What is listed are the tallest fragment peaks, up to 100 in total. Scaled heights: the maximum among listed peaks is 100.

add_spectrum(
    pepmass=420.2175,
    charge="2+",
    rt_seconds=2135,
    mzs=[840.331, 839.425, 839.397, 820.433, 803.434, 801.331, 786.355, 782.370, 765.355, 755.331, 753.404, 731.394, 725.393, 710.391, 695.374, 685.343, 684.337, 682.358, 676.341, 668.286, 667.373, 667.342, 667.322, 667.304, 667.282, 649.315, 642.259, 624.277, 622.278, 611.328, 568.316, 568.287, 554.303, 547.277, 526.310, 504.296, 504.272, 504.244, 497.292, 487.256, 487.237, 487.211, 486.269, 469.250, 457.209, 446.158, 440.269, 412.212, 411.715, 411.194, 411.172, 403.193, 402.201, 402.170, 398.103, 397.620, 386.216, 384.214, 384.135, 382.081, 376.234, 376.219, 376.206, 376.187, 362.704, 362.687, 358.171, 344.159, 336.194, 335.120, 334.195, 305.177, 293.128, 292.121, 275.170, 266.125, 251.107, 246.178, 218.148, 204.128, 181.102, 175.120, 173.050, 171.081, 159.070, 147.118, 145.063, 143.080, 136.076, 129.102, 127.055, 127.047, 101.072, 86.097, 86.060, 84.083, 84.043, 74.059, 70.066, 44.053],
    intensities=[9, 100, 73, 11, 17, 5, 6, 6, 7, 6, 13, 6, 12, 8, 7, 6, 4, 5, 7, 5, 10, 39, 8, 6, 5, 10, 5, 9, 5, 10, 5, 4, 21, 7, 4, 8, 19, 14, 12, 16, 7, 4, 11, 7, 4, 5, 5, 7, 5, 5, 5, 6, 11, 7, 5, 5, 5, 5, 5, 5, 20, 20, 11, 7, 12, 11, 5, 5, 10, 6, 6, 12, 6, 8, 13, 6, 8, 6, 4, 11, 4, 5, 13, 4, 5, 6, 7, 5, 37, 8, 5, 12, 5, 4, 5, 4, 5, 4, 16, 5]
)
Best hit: no reliable match

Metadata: Recorded for this sample: organism: Lactobacillus reuteri; strain: ATCC 23272; material: cell pellet; time: 60 h growth; medium: MRS broth, anaerobic. The proteins underwent trypsin digestion. Instrument: TripleTOF 5600.